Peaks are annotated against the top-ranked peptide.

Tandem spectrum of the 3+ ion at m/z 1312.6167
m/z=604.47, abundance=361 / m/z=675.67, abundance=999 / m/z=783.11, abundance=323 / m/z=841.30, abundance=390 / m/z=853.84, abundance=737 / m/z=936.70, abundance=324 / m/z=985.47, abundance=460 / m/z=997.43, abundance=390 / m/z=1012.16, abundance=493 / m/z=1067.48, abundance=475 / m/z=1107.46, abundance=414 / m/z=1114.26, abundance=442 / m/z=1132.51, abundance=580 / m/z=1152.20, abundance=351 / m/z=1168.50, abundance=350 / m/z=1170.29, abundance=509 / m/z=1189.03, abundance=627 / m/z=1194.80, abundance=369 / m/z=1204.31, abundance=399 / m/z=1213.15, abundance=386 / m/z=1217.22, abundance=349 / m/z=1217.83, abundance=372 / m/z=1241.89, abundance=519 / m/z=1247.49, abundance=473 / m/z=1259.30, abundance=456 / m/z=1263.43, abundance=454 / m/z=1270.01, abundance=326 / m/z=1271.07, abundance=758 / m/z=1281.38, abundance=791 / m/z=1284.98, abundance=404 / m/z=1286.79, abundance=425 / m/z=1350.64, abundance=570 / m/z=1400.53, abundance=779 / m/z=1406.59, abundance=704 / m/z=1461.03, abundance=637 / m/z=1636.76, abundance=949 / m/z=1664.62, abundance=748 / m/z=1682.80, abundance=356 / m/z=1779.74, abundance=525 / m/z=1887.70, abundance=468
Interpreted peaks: {"b8++": 675.67, "b4": 936.70, "b15++": 1067.48, "b16++": 1132.51, "y10": 1168.50, "b18++": 1270.01, "y11": 1281.38, "y24++": 1400.53}
Peptide call: (tmt)-K(tmt)ADYQAVDDEIEANLEEFDISEDDIDDGFR via the M+1 peak
Assignment confidence: low, 50%
Alternatives: none close

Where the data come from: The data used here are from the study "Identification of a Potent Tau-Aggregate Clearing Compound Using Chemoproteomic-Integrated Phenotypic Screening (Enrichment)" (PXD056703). Taxonomy: Homo sapiens. Sample conditions: strain: SH-SY5Y; material: cell lysate; extract: streptavidin enrichment of probe-labelled proteins. Digest: trypsin. Fragmentation was carried out by CID, with Orbitrap Fusion Lumos as the instrument. The fragment scans are low resolution (about ±0.5 m/z).